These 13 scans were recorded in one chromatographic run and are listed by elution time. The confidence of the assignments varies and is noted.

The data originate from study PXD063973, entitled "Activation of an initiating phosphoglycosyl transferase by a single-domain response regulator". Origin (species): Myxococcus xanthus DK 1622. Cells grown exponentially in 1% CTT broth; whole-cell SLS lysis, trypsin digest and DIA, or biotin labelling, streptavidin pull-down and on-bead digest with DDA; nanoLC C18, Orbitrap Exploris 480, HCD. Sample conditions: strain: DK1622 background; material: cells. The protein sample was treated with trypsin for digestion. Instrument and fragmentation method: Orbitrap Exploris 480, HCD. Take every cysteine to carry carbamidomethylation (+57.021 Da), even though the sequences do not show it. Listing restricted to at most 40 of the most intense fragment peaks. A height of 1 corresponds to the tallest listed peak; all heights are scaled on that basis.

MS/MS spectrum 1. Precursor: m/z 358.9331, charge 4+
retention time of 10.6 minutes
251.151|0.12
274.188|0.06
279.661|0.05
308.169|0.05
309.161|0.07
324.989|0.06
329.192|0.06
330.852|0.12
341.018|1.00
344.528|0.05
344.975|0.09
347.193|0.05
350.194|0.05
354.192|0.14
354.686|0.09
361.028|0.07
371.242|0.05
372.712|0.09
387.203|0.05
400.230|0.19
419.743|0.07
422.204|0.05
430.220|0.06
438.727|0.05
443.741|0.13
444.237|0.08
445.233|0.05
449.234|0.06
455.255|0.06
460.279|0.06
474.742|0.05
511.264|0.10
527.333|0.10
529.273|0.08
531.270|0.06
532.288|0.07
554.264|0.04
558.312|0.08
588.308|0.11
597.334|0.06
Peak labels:
* 274.188 = y2
* 400.230 = y4
* 529.273 = y5
* 251.151 = b2
* 558.312 = b5
* 279.661 = b5++
* 329.192 = b6++
* 372.712 = b7++
* 511.264 = y5-H2O
* 308.169 = internal HVA
* 445.233 = internal HVAH
Top candidate: LHVAHVSCEGS[-18.0106]VR
Probability correct: 0.80
Competing matches: another sequence or form (0.20)

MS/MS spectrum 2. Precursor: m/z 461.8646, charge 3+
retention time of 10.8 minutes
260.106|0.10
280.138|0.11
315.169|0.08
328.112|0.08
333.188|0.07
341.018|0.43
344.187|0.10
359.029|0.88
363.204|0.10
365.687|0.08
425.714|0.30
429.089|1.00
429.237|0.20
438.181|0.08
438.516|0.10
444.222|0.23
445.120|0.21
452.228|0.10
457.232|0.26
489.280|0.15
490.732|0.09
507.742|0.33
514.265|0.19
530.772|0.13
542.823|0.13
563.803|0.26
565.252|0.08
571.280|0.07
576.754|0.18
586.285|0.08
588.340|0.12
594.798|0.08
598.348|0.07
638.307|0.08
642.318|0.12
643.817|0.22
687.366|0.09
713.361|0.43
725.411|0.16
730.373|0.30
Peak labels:
* 638.307 = y4
* 490.732 = y7++
* 576.754 = y9++
* 438.181 = y10+++
* 438.516 = y10+++ iso1
Top candidate: ACGDVQDHYYR
Probability correct: 0.55
Competing matches: another sequence or form (0.45)

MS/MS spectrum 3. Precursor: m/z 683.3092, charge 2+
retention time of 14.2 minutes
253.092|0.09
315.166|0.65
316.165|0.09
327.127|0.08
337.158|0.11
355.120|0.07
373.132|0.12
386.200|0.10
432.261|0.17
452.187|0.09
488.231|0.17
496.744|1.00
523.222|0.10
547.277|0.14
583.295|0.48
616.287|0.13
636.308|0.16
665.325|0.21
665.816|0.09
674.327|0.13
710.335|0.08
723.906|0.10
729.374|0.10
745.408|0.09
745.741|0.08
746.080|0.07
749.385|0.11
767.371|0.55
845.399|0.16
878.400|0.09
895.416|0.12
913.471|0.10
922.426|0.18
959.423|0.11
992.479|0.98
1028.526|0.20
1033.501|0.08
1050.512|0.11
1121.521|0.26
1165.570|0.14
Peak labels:
* 432.261 = y4
* 547.277 = y5
* 710.335 = y6
* 767.371 = y7
* 895.416 = y8
* 992.479 = y9
* 496.744 = y9++
* 1121.521 = y10
* 373.132 = b4
* 878.400 = y8-NH3
* 488.231 = y9-NH3++
* 355.120 = b4-H2O
Top candidate: EGGEPQGYDGLSR picked at isotope +1
Probability correct: 0.99
Competing matches: -
Modifications: none
Source protein: Lipoprotein LpqB beta-propeller domain-containing protein (MXAN_7009, Q1CWV1)
Species: Myxococcus xanthus
Residues the ladder does not order: E1-G3, G10-R13

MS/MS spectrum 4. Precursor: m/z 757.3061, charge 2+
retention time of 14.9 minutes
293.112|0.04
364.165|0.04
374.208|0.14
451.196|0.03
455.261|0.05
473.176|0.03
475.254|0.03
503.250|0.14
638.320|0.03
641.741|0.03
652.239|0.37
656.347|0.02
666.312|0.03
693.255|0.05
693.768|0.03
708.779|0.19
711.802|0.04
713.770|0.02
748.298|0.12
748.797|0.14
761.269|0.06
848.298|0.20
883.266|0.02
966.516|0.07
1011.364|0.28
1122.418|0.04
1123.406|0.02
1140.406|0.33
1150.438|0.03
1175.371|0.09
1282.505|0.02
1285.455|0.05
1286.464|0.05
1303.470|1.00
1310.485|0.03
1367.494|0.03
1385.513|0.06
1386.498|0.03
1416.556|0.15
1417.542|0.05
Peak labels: no ion series assigned
Top candidate: no confident match

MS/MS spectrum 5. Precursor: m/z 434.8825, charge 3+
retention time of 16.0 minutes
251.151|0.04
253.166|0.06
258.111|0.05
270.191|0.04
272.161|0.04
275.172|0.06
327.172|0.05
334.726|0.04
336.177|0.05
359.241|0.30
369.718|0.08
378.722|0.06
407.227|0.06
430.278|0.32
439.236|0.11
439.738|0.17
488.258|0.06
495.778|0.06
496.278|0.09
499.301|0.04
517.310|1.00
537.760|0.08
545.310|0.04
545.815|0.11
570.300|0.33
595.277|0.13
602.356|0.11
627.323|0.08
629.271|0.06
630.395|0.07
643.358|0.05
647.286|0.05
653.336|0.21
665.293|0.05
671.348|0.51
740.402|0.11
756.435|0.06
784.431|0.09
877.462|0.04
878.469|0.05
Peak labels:
* 275.172 = y3
* 602.356 = y6
* 537.760 = y10++
* 595.277 = y11++
Top candidate: LDGDHYVLN[+0.9840]GAK
Probability correct: 0.65
Competing matches: another sequence or form (0.35)

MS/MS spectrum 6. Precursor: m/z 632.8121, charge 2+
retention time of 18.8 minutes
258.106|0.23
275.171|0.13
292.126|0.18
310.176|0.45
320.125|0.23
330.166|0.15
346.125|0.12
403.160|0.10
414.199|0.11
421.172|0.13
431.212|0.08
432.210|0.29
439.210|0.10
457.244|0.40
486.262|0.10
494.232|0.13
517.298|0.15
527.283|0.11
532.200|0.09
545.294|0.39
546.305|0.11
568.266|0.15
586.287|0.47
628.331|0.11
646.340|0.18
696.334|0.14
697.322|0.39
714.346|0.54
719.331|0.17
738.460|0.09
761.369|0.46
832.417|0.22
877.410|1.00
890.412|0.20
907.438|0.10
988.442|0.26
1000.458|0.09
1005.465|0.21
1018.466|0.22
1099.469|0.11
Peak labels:
* 275.171 = y2
* 719.331 = y6
* 832.417 = y7
* 320.125 = b3
* 586.287 = y5-H2O
* 292.126 = a3
Top candidate: GDFIIN[+0.9840]QSNQK
Probability correct: 0.40
Competing matches: GDFIINQSN[+0.9840]QK (0.30); another sequence or form (0.30)

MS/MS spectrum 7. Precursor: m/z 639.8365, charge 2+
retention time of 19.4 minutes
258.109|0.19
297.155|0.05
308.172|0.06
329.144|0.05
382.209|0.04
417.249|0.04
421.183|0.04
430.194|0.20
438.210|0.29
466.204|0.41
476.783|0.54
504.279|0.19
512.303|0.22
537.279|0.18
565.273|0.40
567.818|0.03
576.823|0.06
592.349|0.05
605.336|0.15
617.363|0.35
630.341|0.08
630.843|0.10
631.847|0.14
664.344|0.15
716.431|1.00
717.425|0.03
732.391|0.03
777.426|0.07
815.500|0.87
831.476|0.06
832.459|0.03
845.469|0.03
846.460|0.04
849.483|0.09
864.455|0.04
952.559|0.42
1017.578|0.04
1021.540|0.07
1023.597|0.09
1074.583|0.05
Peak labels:
* 430.194 = y5
* 1021.540 = y11
* 849.483 = b8
* 1017.578 = b10
* 1074.583 = b11
* 831.476 = b8-H2O
* 832.459 = b8-NH3
* 630.843 = precursor-H2O++
Top candidate: EKPGINPLPAGAD
Probability correct: 0.65
Competing matches: another sequence or form (0.35)

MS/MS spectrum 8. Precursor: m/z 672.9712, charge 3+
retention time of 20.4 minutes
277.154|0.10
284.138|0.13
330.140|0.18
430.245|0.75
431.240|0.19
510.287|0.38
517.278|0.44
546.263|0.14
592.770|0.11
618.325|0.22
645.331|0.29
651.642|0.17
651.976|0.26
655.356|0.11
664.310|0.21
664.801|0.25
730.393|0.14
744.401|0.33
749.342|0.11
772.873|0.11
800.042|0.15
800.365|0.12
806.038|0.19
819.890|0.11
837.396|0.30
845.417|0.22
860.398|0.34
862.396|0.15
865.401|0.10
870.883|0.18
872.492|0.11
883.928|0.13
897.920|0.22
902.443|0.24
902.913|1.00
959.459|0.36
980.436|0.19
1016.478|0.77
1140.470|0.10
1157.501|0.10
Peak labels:
* 749.342 = y8
* 865.401 = b8
* 980.436 = b9
* 1140.470 = b10
* 862.396 = b16++
* 897.920 = b17++
* 651.642 = precursor-CH4SO+++
* 651.976 = precursor-CH4SO+++ iso1
Top candidate: LVDGDHDIDCKIDGIGAM[+15.9949]G
Probability correct: 0.85
Competing matches: another sequence or form (0.15)
Modifications: oxidation on M18
Source protein: Protein YjdM (MXAN_6155, Q1CZ87)
Species: Myxococcus xanthus
Residues the ladder does not order: L1-I8, I12-G16, M18-G19

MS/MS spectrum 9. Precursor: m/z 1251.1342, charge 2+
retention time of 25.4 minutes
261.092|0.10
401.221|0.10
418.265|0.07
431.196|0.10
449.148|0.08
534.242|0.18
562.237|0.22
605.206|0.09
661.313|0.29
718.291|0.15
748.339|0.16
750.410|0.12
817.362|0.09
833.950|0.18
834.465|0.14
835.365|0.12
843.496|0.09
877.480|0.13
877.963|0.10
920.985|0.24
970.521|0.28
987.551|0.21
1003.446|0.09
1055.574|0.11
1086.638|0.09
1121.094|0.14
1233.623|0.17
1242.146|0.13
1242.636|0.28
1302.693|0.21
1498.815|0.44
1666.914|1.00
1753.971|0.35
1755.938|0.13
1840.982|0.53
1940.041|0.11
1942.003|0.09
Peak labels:
* 418.265 = y4
* 843.496 = y8
* 987.551 = y10
* 1302.693 = y13
* 1498.815 = y15
* 1666.914 = y17
* 833.950 = y17++
* 877.480 = y18++
* 1840.982 = y19
* 920.985 = y19++
* 1940.041 = y20
* 970.521 = y20++
* 1055.574 = y22++
* 1121.094 = y23++
* 261.092 = b2
* 449.148 = b4
* 562.237 = b5
* 661.313 = b6
* 748.339 = b7
* 835.365 = b8
* 1003.446 = b10
* 817.362 = b8-H2O
* 534.242 = a5
* 1242.146 = precursor-H2O++
* 1242.636 = precursor-NH3++
* 401.221 = internal MGLV
* 431.196 = internal EMGL
Top candidate: MEMGLVSSPAPVSEVGSGPEK[+14.0157]TIGK
Probability correct: 0.65
Competing matches: MEMGLVSSPAPVSEVGSGPE[+14.0157]KTIGK (0.20)
Source protein: PspA/IM30 family protein (MXAN_5703, Q1D0I2)
Species: Myxococcus xanthus

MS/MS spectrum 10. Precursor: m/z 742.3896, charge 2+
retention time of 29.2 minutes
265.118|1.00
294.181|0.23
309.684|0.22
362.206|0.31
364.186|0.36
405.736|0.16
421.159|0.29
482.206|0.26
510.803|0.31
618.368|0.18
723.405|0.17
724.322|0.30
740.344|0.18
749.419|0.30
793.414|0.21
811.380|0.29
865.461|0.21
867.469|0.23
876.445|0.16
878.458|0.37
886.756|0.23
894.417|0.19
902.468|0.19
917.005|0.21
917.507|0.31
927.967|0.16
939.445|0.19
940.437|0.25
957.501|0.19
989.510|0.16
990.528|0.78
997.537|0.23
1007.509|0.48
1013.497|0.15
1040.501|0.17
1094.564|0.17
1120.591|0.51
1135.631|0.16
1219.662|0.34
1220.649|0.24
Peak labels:
* 294.181 = y2
* 749.419 = y7
* 878.458 = y8
* 1007.509 = y9
* 1120.591 = y10
* 1219.662 = y11
* 265.118 = b2
* 364.186 = b3
Top candidate: TYVLEEN[+0.9840]GALVFK
Probability correct: 0.90
Competing matches: -
Modifications: deamidation on N7
Source protein: N-acetyltransferase domain-containing protein (MXAN_1267, Q1DCU9)
Species: Myxococcus xanthus
Residues the ladder does not order: T1-Y2, N7-V11, F12-K13

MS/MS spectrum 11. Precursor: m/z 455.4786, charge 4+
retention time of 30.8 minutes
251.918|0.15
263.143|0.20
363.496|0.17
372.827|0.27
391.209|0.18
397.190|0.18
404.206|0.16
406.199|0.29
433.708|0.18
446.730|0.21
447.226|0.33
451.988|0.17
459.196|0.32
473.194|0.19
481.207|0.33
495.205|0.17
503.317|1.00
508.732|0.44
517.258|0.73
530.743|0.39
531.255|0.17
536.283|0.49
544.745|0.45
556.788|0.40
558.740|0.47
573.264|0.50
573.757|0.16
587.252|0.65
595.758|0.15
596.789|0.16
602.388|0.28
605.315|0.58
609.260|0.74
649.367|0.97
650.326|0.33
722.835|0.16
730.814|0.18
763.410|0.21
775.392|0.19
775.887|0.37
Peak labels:
* 503.317 = y5
* 602.388 = y6
* 556.788 = y10++
* 605.315 = y11++
* 775.392 = y14++
Top candidate: TPAPDQPPFVEVGSIVK with a calcium ion in place of two protons (+37.947 Da) (unlocalised)
Probability correct: 0.40
Competing matches: another sequence or form (0.60)

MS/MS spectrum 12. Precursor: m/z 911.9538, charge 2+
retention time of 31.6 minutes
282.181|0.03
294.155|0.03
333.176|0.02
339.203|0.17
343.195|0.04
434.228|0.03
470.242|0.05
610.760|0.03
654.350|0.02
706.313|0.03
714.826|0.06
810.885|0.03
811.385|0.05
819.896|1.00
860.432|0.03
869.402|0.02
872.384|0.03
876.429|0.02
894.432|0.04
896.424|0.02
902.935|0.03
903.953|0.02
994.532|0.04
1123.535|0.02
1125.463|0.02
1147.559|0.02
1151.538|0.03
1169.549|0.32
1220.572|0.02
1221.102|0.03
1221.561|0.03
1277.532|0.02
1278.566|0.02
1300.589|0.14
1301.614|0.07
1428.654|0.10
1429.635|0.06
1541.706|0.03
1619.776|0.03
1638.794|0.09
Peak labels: no ion series assigned
Top candidate: none found

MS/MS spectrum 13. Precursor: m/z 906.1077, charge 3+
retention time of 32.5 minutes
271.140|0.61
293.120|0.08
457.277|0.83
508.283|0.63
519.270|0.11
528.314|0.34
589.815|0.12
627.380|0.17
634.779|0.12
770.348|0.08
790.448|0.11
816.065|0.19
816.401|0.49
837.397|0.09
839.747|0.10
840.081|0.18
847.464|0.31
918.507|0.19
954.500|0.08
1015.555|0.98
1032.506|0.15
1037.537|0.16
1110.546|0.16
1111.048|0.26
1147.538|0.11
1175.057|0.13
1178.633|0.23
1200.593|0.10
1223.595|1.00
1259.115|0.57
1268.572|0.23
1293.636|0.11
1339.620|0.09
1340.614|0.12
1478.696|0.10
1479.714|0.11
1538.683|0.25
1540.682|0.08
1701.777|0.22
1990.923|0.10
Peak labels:
* 457.277 = y5
* 528.314 = y6
* 627.380 = y7
* 790.448 = y8
* 847.464 = y9
* 918.507 = y10
* 1015.555 = y11
* 508.283 = y11++
* 1178.633 = y12
* 589.815 = y12++
* 1293.636 = y13
* 1032.506 = y19++
* 1110.546 = y21++
* 1175.057 = y22++
* 1223.595 = y23++
* 816.065 = y23+++
* 1259.115 = y24++
* 839.747 = y24+++
* 271.140 = b3
* 1147.538 = b11
* 1538.683 = b14
* 1701.777 = b15
* 816.401 = y23+++ iso1
* 840.081 = y24+++ iso1
* 1111.048 = y21++ iso1
Top candidate: AQAPEGVTELELYDYPAGYVAPGVGK, carrying a sodium ion in place of a proton (+21.982 Da) at an undetermined site
Probability correct: 0.90
Competing matches: -
Source protein: Rhs element Vgr family protein (MXAN_5573, Q1D0W1)
Species: Myxococcus xanthus